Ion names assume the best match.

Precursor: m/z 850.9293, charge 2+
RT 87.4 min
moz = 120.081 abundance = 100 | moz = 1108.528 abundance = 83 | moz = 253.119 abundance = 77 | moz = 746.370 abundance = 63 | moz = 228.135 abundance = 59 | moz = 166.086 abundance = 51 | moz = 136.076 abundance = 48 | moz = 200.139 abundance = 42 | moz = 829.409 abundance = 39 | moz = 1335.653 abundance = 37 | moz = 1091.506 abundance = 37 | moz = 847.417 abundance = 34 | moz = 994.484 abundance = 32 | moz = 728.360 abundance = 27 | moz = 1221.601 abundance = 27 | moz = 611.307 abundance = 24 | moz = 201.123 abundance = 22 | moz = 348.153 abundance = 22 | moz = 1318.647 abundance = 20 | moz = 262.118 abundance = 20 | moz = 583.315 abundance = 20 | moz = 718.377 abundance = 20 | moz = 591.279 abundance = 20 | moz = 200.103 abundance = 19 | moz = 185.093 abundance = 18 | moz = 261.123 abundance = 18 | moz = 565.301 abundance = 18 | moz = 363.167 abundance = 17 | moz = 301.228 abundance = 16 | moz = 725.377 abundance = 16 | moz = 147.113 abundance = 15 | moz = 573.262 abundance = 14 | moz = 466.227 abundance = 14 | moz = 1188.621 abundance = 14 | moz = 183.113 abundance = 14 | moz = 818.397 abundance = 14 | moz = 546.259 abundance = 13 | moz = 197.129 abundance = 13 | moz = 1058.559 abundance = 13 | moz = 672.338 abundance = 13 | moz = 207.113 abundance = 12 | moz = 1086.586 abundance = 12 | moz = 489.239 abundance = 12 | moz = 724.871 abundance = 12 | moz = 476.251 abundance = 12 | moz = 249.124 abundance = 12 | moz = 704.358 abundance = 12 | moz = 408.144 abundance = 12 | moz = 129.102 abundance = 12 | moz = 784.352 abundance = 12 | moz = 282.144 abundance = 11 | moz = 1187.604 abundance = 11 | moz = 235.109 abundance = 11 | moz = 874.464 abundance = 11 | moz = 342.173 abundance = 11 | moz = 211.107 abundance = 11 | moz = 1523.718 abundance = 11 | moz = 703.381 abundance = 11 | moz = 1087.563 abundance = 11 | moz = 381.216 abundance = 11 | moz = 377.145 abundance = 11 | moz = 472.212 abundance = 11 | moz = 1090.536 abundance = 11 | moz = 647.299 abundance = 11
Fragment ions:
- 166.086: y(1) +F
- 253.119: y(2) +S
- 261.123: b(2) +YP
- 348.153: b(3) +S
- 546.259: b(5) +PT
- 647.299: b(6) +T
- 746.370: b(7) +V
- 847.417: b(8) +T
- 994.484: b(9) +F
- 1108.528: b(10) +N
- 1221.601: b(11) +L
- 1335.653: b(12) +N
- 235.109: y(2)-18
- 728.360: b(7)-18
- 829.409: b(8)-18
- 1091.506: b(10)-17
- 1318.647: b(12)-17
- 718.377: a(7)
- 183.113: internal TV-18
- 185.093: internal PS
- 200.139: internal NL-28
- 201.123: internal TV
- 228.135: internal NL
- 249.124: internal TF
- 262.118: internal FN
- 282.144: internal PSP
- 342.173: internal NLN
- 363.167: internal TFN
- 476.251: internal TFNL
- 120.081: immonium F
- 136.076: immonium Y
Match: YPSPTTVTFNLNLSF
Certainty: 0.95
Other contenders: PYSPTTVTFNLNLSF - 0.05
PTMs: none
Calculated monoisotopic mass: 1699.8457 Da
Bonds covered: 12 of 14
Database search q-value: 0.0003
Measured neutral mass: 1699.844 Da
Residues the ladder does not order: Y1-P2, P4-T5

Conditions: Organism of origin: Segatella baroniae B14. Conditions of this sample: strain: B14; material: cells; medium: M2-B. Proteins were proteolysed with trypsin. Instrument used: Q Exactive HF. Fragmentation used: HCD.